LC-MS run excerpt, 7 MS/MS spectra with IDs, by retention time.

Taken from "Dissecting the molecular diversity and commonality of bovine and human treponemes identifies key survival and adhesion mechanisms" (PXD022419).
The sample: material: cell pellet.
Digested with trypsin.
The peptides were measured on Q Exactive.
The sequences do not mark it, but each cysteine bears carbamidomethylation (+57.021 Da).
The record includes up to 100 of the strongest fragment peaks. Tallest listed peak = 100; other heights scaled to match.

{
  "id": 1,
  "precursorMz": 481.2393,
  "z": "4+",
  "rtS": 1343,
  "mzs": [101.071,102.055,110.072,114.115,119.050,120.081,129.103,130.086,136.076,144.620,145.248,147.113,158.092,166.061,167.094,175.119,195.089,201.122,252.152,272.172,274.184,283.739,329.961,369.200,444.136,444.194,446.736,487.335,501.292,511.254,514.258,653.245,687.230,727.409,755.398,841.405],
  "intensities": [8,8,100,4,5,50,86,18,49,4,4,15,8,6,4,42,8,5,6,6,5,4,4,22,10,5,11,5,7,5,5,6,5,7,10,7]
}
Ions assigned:
175.119: y1
369.200: y3
514.258: b4
755.398: b6
446.736: b7^2+
511.254: b8^2+
158.092: y1-NH3
102.055: a1
727.409: a6
101.071: imm(Q)
110.072: imm(H)
Interpretation: ERVEQLHEANSM[Oxidation]LGHR
Confidence: very likely, 90%

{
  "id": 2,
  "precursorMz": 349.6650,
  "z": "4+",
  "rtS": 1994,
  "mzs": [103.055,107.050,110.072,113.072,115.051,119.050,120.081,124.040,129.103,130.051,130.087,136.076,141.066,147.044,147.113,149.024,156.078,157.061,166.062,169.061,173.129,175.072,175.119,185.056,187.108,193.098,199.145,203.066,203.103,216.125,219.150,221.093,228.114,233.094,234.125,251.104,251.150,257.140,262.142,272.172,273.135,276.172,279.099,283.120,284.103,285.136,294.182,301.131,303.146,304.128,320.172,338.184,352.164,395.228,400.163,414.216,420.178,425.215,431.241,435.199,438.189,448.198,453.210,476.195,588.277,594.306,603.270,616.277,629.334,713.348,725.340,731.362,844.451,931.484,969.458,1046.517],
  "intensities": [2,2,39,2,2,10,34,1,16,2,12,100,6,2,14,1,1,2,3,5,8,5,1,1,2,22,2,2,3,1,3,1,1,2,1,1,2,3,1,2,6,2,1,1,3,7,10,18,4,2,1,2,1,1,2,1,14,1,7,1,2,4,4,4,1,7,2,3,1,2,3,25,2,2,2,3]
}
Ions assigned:
147.113: y1
294.182: y2
431.241: y3
216.125: y3^2+
594.306: y4
731.362: y5
844.451: y6
931.484: y7
1046.517: y8
303.146: y9^4+
129.103: y1-H2O
130.087: y1-NH3
276.172: y2-H2O
414.216: y3-NH3
169.061: b2-H2O
175.072: DS-CO internal
185.056: DS-H2O internal
193.098: GY-CO internal
203.066: DS internal
221.093: GY internal
251.104: YD-CO internal
251.150: IH internal
257.140: HF-CO internal
273.135: HY-CO internal
279.099: YD internal
285.136: HF internal
301.131: HY internal
320.172: SIH-H2O internal
338.184: SIH internal
438.189: HYH internal
448.198: YHF internal
453.210: DSIH internal
110.072: imm(H)
120.081: imm(F)
136.076: imm(Y)
Interpretation: EGYDSIHYHFK
Confidence: near certain, 99%

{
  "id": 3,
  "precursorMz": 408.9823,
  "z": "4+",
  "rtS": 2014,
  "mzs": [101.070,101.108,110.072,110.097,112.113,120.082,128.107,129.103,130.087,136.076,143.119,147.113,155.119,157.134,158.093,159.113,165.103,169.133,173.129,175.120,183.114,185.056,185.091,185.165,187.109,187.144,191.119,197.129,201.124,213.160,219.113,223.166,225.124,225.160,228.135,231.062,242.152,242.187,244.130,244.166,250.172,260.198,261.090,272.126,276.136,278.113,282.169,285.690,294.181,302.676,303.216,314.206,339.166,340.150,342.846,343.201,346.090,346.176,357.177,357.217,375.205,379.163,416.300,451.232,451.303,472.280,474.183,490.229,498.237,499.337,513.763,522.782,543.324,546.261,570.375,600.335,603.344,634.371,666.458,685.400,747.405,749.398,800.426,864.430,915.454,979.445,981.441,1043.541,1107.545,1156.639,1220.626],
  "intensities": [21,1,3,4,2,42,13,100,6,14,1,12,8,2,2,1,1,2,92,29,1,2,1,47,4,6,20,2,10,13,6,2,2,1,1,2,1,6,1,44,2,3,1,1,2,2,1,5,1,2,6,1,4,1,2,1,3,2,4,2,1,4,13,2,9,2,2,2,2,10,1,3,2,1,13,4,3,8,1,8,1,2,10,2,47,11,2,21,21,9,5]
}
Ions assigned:
175.120: y1
303.216: y2
416.300: y3
282.169: y4^2+
634.371: y5
749.398: y6
375.205: y6^2+
864.430: y7
979.445: y8
490.229: y8^2+
1107.545: y9
1220.626: y10
201.124: b2
314.206: b3
158.093: y1-NH3
499.337: y4-CH4SO
250.172: y4-CH4SO^2+
570.375: y5-CH4SO
685.400: y6-CH4SO
343.201: y6-CH4SO^2+
800.426: y7-CH4SO
915.454: y8-CH4SO
1156.639: y10-CH4SO
183.114: b2-H2O
173.129: a2
346.090: DDD internal
474.183: KDDD internal
101.108: imm(K)
Interpretation: TVLVLKDDDAM[Oxidation]LKR
Confidence: near certain, 99%

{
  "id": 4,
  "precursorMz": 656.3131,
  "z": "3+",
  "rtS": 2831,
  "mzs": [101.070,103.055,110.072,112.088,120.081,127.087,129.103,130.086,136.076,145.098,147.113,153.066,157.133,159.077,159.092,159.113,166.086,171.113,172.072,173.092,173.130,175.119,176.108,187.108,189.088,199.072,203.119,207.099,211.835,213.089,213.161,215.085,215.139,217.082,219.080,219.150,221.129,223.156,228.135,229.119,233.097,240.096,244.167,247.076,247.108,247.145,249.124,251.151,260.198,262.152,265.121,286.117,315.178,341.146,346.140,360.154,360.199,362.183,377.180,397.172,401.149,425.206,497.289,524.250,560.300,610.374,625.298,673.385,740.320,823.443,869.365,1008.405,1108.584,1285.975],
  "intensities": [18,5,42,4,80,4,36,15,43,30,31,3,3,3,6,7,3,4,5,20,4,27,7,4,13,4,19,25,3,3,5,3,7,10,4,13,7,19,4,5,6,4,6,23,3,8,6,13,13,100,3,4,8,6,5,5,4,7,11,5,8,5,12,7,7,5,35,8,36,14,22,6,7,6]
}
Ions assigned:
175.119: y1
262.152: y2
377.180: y3
524.250: y4
625.298: y5
740.320: y6
869.365: y7
247.145: b2
497.289: b4
610.374: b5
360.154: y3-NH3
219.150: a2
172.072: GN internal
189.088: TS internal
199.072: SE-H2O internal
217.082: SE internal
221.129: TF-CO internal
223.156: LH-CO internal
249.124: TF internal
251.151: LH internal
110.072: imm(H)
112.088: imm(R-NH3)
120.081: imm(F)
Interpretation: VFLHIEGNTSEDTFDSR
Confidence: near certain, 99%

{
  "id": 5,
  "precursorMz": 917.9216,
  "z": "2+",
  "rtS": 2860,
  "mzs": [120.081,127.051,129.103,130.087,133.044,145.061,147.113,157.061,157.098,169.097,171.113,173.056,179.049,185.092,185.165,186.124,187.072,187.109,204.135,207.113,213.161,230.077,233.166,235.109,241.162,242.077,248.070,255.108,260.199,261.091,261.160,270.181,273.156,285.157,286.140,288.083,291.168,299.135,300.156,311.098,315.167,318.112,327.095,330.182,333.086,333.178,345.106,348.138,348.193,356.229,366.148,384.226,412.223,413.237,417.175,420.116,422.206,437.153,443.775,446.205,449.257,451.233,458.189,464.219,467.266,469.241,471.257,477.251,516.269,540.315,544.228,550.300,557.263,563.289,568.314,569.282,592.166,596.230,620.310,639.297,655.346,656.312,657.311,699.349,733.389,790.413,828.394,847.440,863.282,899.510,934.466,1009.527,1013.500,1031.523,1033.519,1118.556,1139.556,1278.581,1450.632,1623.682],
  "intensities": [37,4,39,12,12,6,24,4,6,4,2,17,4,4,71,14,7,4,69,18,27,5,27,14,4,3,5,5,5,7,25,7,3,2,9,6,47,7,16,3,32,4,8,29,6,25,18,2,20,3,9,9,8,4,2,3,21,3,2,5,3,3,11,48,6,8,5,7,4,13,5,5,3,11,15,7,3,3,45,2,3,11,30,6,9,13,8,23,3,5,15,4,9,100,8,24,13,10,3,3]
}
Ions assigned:
147.113: y1
204.135: y2
333.178: y3
464.219: y4
563.289: y5
620.310: y6
733.389: y7
790.413: y8
847.440: y9
934.466: y10
1031.523: y11
516.269: y11^2+
1118.556: y12
1278.581: y13
1450.632: y15
213.161: b2
270.181: b3
557.263: b6
129.103: y1-H2O
130.087: y1-NH3
186.124: y2-H2O
187.109: y2-NH3
315.167: y3-H2O
446.205: y4-H2O
1013.500: y11-H2O
185.165: a2
127.051: SG-H2O internal
145.061: SG internal
157.098: GV internal
171.113: LG internal
173.056: GD internal
185.092: SP internal
187.072: EG internal
230.077: GDG internal
248.070: CS internal
261.091: ME internal
285.157: GGLG internal
286.140: LGD internal
288.083: DGD internal
299.135: PSGG internal
318.112: MEG internal
333.086: GDC internal
345.106: GDGD internal
412.223: PSGGL internal
469.241: PSGGLG internal
133.044: imm(C(cam))
Interpretation: VLGDGDCSPSGGLGVMEGK
Confidence: near certain, 99%

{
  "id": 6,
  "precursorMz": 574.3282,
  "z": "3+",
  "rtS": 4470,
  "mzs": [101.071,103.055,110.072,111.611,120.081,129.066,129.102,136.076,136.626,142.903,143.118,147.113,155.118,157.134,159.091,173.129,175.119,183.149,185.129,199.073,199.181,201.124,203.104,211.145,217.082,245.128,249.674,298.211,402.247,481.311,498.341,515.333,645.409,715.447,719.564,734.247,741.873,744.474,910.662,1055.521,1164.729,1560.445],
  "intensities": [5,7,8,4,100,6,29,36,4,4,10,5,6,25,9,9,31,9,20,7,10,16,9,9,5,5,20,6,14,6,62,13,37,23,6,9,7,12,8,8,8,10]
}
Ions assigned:
175.119: y1
498.341: y4
249.674: y4^2+
645.409: y5
744.474: y6
185.129: b2
298.211: b3
481.311: y4-NH3
157.134: a2
183.149: PI-CO internal
199.073: SE-H2O internal
211.145: PI internal
217.082: SE internal
245.128: FP internal
120.081: imm(F)
Interpretation: LAIASTGFSEVFPIIR
Confidence: very likely, 90%

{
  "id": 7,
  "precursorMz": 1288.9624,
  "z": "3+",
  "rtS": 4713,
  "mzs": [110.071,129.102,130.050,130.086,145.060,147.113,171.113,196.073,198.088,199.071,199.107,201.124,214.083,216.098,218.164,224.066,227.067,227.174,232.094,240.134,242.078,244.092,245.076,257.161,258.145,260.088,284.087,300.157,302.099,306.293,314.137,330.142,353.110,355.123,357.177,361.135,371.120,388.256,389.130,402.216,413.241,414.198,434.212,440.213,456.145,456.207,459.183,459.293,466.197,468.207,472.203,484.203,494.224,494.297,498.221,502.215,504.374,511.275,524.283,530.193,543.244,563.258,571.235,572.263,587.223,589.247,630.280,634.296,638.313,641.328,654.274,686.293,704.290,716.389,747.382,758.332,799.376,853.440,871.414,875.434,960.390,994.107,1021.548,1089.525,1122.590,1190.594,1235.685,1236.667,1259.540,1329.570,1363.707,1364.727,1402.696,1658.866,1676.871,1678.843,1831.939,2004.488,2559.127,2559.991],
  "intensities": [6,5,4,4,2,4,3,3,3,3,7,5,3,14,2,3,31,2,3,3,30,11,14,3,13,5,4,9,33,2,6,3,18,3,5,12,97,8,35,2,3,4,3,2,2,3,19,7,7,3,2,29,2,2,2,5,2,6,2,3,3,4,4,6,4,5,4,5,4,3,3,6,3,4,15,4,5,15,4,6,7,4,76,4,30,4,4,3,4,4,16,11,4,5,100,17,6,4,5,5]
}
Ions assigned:
147.113: y1
388.256: y3
459.293: y4
716.389: y6
1021.548: y9
511.275: y9^2+
1122.590: y10
1235.685: y11
1676.871: y16
1190.594: y25^2+
130.050: b1
245.076: b2
302.099: b3
389.130: b4
502.215: b5
589.247: b6
960.390: b9
1259.540: b12
2559.127: b27
129.102: y1-H2O
130.086: y1-NH3
257.161: y2-H2O
258.145: y2-NH3
1658.866: y16-H2O
227.067: b2-H2O
284.087: b3-H2O
371.120: b4-H2O
484.203: b5-H2O
571.235: b6-H2O
361.135: a4
145.060: GS internal
171.113: PT-CO internal
198.088: SQ-H2O internal
199.107: PT internal
201.124: SI internal
216.098: SQ internal
227.174: LL internal
242.078: DGS-H2O internal
244.092: NE internal
260.088: DGS internal
300.157: IDA internal
314.137: PTD internal
330.142: SQN internal
357.177: NEI internal
413.241: IDAL internal
434.212: PAHQ internal
459.183: SQNE internal
472.203: NEID internal
563.258: PAHQE internal
634.296: PAHQEA internal
110.071: imm(H)
Interpretation: [Acetyl]-SDGSISQNEIDALLSGMGGSAGVPTDGALTPAHQEALQK
Confidence: near certain, 99%